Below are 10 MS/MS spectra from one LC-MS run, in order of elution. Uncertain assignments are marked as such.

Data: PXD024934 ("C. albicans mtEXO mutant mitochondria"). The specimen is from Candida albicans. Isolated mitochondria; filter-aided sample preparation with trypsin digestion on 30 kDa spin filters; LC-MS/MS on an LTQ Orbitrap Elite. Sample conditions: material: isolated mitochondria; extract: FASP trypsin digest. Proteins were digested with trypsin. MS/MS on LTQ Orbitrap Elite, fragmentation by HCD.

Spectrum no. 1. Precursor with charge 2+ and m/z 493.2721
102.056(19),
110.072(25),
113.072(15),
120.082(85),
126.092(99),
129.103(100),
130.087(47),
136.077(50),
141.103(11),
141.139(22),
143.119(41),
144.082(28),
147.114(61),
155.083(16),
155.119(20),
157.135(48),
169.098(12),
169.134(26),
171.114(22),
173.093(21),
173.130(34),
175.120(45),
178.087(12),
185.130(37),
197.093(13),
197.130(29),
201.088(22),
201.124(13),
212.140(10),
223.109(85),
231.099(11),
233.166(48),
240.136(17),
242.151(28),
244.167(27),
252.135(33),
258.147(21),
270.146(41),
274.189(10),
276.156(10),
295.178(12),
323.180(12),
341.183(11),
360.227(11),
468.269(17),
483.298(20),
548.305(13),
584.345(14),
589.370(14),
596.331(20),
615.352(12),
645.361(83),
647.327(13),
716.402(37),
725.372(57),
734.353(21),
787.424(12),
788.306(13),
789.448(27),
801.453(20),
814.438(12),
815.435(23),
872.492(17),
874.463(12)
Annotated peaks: {"y_1-H2O": 129.103, "y_1": 147.114, "y_1-NH3": 130.087, "a_2": 143.119, "y_5++": 242.151, "y_2": 244.167, "y_8 isotope": 815.435, "b_2": 171.114, "y_5": 483.298, "imm. E": 102.056, "y_6": 584.345, "y_8": 814.438}
Best match: VATETPAAPK at M+1 (60%) / other (40%)

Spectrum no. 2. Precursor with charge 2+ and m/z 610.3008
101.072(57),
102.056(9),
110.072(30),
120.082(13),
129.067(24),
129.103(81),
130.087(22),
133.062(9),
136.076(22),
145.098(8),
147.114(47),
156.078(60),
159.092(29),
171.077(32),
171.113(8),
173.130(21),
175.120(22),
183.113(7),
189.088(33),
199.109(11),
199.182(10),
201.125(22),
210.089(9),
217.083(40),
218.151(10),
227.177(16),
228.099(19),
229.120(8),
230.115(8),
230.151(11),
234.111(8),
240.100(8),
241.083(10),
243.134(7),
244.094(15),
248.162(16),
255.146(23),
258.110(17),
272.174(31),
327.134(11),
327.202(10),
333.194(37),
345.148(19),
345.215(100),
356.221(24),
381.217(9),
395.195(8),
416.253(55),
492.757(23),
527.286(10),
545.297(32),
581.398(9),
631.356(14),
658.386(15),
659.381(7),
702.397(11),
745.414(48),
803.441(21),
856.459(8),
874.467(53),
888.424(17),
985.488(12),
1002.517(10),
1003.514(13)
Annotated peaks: {"y_3": 345.215, "y_1-H2O": 129.103, "imm. Q": 101.072, "y_4": 416.253, "y_7": 745.414, "y_1": 147.114, "b_2": 217.083, "a_2": 189.088, "y_5": 545.297, "y_9-H2O++": 492.757, "y_1-NH3": 130.087, "y_2": 248.162, "y_6": 658.386, "y_9 isotope": 1003.514, "y_9-NH3": 985.488, "b_3-H2O": 327.134, "y_2-H2O": 230.151, "y_5-H2O": 527.286, "y_3-H2O": 327.202, "y_9": 1002.517, "imm. E": 102.056}
Best match: TDQESIEAPTK at M+1 (99%)

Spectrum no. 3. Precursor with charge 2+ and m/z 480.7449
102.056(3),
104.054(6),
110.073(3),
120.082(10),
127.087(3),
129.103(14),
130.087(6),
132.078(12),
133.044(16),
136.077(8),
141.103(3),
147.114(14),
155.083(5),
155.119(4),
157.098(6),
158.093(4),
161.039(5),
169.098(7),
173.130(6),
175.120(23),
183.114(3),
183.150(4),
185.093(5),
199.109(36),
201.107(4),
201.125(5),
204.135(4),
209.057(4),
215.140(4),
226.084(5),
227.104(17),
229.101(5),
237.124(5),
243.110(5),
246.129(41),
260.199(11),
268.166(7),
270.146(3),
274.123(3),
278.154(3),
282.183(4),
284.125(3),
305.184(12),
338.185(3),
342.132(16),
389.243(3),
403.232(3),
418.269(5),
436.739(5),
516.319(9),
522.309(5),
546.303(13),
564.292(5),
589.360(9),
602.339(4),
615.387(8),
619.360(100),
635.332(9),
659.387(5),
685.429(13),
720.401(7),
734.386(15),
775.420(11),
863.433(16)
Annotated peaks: {"y_5": 619.360, "a_2": 199.109, "y_1": 175.120, "b_2": 227.104, "y_7": 863.433, "b_3": 342.132, "y_6": 734.386, "imm. Y": 136.077, "y_4": 522.309, "y_5-NH3": 602.339, "internal-PAL": 282.183, "y_1-NH3": 158.093, "imm. E": 102.056, "internal-DPA": 284.125, "y_2": 338.185}
Best match: PEDPALYR (99%)

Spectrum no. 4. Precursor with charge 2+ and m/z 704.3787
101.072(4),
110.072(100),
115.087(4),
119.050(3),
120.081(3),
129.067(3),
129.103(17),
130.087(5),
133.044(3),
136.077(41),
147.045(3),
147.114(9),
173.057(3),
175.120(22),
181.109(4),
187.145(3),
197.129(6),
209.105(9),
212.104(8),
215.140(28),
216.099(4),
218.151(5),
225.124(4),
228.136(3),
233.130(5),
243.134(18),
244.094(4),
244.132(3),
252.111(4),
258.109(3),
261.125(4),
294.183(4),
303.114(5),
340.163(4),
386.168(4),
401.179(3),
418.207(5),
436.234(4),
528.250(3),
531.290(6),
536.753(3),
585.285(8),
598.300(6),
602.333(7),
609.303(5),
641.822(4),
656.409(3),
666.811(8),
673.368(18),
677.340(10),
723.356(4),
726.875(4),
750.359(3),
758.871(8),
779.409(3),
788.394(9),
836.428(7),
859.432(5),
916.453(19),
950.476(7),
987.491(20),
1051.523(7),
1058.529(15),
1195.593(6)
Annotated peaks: {"imm. Y": 136.077, "a_2": 215.140, "b_2": 243.134, "y_1-H2O": 129.103, "y_1": 147.114, "y_8": 836.428, "y_10": 1051.523, "y_9": 950.476, "y_2": 218.151, "y_1-NH3": 130.087, "y_5": 609.303, "b_2-H2O": 225.124, "internal-GGL": 228.136, "y_7": 779.409}
Best match: ELLTNGGLNNYAK at M+1 (90%)

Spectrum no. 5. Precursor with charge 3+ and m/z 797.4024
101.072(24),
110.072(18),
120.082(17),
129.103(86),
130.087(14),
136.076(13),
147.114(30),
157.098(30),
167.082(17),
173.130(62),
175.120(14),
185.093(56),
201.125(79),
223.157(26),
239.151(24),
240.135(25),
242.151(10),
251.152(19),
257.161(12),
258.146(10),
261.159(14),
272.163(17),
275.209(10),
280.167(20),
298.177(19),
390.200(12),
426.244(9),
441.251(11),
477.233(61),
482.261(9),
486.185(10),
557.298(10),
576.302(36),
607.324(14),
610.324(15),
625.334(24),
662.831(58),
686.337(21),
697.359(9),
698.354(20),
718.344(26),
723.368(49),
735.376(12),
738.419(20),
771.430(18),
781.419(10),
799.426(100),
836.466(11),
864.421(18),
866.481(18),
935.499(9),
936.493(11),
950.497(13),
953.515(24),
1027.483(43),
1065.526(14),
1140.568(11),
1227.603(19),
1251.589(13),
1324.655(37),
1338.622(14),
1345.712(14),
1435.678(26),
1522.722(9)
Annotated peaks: {"y_1-H2O": 129.103, "y_4": 477.233, "y_6": 723.368, "y_5": 576.302, "y_1": 147.114, "y_13++": 718.344, "y_13": 1435.678, "b_2-NH3": 240.135, "b_9": 953.515, "imm. Q": 101.072, "b_2-H2O": 239.151, "b_6": 625.334, "internal-PSL-H2O": 280.167, "b_7": 738.419, "internal-PSL": 298.177, "b_8": 866.481, "imm. F": 120.082, "internal-PSPSLQ": 610.324, "y_1-NH3": 130.087, "y_12": 1338.622, "b_6-H2O": 607.324, "y_9": 1065.526, "y_11": 1251.589, "y_8": 950.497, "b_2": 257.161, "y_3": 390.200, "b_4": 441.251, "b_9-NH3": 936.493, "y_7": 836.466, "internal-PSGED": 486.185, "y_2-H2O": 258.146, "y_14": 1522.722, "internal-PSPSL": 482.261, "b_9-H2O": 935.499}
Best match: KQPSPSLQSPSGEDNLFVSNEK at M+2 (99%)

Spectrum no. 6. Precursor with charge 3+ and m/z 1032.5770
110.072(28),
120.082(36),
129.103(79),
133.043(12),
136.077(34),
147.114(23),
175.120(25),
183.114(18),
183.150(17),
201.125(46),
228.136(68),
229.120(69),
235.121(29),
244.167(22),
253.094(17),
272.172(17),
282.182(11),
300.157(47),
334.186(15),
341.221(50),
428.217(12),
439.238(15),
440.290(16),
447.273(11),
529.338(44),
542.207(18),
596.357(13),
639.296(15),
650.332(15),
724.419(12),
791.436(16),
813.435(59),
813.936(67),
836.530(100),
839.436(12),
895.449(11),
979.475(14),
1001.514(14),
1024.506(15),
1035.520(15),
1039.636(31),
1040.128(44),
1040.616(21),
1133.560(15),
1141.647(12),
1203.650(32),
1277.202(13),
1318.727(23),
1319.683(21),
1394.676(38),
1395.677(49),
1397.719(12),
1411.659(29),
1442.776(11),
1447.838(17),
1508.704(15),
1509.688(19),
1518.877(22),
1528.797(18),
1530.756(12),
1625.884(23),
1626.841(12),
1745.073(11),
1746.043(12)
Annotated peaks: {"y_8": 836.530, "y_1-H2O": 129.103, "b_2": 229.120, "b_3": 300.157, "a_2": 201.125, "y_5": 529.338, "y_20++": 1039.636, "imm. H": 110.072, "y_1": 147.114, "y_15": 1518.877, "y_24++": 1277.202, "imm. C(cam)": 133.043, "b_5": 428.217, "y_17": 1745.073, "internal-PLA": 282.182, "internal-PHVL": 447.273}
Best match: VEAAGLC(cam)LSDPHVLIAGPIESKPPIPLATK at M+2 (90%)

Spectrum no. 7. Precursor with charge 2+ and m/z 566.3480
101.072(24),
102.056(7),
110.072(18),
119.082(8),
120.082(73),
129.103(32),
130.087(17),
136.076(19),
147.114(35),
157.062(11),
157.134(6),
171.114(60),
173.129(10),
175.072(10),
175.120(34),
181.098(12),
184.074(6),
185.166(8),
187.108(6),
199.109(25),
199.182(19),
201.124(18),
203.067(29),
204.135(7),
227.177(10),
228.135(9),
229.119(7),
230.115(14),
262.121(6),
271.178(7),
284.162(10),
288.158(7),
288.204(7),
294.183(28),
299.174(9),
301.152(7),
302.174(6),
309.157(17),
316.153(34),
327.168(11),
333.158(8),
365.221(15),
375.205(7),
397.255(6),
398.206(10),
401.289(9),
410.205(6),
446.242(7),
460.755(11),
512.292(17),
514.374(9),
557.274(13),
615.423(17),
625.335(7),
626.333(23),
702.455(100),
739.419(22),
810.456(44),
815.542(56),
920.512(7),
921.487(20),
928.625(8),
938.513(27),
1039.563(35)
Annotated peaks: {"y_6": 702.455, "y_7": 815.542, "y_1": 175.120, "b_3": 316.153, "b_2": 203.067, "y_5": 615.423, "a_2": 175.072, "internal-IST-H2O": 284.162, "y_4": 514.374, "y_3": 401.289, "y_8": 928.625, "a_3": 288.158, "y_2": 288.204, "y_2-NH3": 271.178, "internal-IST": 302.174}
Best match: SDIISTILLR at M+1 (99%)

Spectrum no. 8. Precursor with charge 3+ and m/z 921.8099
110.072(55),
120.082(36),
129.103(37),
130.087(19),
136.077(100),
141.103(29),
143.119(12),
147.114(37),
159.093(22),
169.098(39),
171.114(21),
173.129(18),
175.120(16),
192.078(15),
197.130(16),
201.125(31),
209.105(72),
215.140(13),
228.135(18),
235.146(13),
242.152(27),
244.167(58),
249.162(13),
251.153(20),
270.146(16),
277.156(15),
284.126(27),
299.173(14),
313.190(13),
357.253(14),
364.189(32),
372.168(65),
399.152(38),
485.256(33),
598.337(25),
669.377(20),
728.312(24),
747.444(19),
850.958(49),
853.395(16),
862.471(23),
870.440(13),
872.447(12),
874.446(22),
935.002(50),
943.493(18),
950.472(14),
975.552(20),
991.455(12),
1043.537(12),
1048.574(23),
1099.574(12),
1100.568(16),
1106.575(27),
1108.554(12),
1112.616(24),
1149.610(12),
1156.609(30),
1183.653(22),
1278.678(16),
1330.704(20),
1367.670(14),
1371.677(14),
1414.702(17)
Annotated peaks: {"imm. Y": 136.077, "b_2": 209.105, "b_3": 372.168, "y_2": 244.167, "imm. H": 110.072, "y_1": 147.114, "y_1-H2O": 129.103, "b_4": 485.256, "internal-LAG": 242.152, "b_5": 598.337, "b_6": 669.377, "y_1-NH3": 130.087, "y_11": 1278.678, "y_3": 357.253, "internal-LNA": 299.173, "b_14": 1371.677}
Best match: AHYLLAGSGISADDIEDELNAIHIPK at M+1 (90%)

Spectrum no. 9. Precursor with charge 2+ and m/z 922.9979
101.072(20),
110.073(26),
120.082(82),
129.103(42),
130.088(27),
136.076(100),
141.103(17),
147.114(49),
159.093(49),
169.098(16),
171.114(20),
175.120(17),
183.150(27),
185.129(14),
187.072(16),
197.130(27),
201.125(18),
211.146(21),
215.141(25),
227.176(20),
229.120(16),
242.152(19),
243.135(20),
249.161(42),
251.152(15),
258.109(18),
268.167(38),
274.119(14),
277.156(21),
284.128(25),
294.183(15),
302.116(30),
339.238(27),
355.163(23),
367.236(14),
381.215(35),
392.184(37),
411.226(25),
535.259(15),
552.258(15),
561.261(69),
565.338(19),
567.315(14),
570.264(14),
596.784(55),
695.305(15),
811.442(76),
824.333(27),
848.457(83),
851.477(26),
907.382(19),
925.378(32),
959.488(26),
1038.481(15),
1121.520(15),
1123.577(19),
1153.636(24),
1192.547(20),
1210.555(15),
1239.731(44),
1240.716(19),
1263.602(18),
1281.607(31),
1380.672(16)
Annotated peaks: {"imm. Y": 136.076, "imm. F": 120.082, "y_7": 811.442, "imm. W": 159.093, "y_1": 147.114, "y_1-H2O": 129.103, "a_2": 249.161, "b_3": 392.184, "y_1-NH3": 130.088, "y_3": 411.226, "y_10": 1153.636, "b_2": 277.156, "imm. Q": 101.072, "y_5": 567.315}
Best match: YLDWLTQIPFGVYTK at M+1 (90%)

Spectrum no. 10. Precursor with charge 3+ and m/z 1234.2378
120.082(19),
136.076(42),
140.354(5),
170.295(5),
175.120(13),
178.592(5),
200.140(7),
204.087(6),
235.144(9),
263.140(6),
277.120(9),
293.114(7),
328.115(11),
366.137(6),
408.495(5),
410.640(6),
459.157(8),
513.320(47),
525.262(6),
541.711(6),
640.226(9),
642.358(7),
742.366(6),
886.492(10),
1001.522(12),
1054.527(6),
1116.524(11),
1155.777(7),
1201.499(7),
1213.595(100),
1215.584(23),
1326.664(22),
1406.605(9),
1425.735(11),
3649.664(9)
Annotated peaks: {"y_11": 1213.595, "y_5": 513.320, "imm. Y": 136.076, "y_12": 1326.664, "imm. F": 120.082, "y_1": 175.120, "y_9": 1001.522, "y_13": 1425.735, "internal-PDD": 328.115, "y_10": 1116.524, "y_8": 886.492, "internal-YV-CO": 235.144, "b_5-H2O": 640.226, "internal-EF": 277.120, "internal-PDDM": 459.157, "y_6": 642.358, "b_10-H2O": 1201.499, "b_2": 293.114, "internal-YV": 263.140}
Best match: YEYSDFVDSIGETIEFESYVIPDDMLEPGALR at M+1 (90%)